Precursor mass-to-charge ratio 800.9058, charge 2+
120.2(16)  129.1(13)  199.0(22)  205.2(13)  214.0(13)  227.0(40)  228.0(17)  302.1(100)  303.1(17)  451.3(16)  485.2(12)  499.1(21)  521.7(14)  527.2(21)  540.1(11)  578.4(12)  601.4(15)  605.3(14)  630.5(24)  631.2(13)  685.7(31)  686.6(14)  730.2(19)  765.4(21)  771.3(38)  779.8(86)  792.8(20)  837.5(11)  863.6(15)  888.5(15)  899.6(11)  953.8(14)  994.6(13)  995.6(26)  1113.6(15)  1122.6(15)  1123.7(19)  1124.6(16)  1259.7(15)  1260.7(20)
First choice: [+43.0058]-VAQHQMVYGALQGR 0.65
Peak identities:
ion	m/z
y(6)+	601.4
y(8)+ +VY	863.6
y(9)+ +M	994.6
y(10)+ +Q	1122.6
y(11)+ +H	1259.7
y(11)++	630.5
y(13)++ +AQ	730.2
b(2)+ +[+43.0058]-VA	214.0
b(7)+	837.5
b(12)++	685.7
y(5)-NH3+	527.2
a(4)+	451.3
prec-NH3++	792.8

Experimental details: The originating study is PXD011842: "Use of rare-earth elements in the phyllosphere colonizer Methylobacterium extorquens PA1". Taxon: Methylorubrum extorquens PA1. Sample conditions: strain: PA1; material: bacterial cells. The sample was digested using trypsin. Spectra from Orbitrap Fusion, fragmentation method HCD. Low-resolution MS/MS; allow 0.5 m/z on fragment masses.